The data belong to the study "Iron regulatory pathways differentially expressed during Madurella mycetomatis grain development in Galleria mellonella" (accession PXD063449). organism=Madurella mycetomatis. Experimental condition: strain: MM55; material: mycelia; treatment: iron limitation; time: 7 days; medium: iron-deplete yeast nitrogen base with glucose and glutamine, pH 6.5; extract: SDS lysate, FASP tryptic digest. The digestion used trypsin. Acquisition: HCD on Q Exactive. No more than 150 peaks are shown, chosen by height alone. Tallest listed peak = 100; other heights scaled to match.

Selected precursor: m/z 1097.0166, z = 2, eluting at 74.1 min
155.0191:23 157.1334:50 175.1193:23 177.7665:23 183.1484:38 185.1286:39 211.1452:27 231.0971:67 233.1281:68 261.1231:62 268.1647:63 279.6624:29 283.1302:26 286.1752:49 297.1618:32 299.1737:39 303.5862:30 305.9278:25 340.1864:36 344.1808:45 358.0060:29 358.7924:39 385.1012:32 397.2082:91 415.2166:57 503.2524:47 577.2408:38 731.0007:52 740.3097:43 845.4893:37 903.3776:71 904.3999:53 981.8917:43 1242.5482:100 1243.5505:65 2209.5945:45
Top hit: AITELPYYPLEYYGDEEK (prob. 0.90)
PTMs: none
Mass error: -0.7 ppm
Intensity explained: 48%
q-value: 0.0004
Species: Madurella mycetomatis
Observed mass: 2192.019 Da
Peaks accounted for:
ion	m/z
a2	157.1334
b2	185.1286
b3-H2O	268.1647
b3	286.1752
int(ELP)	340.1864
int(ITE)	344.1808
b4-H2O	397.2082
b4	415.2166
int(ELPY)	503.2524
y5	577.2408
y6	740.3097
y7	903.3776
y10	1242.5482
y10 13C	1243.5505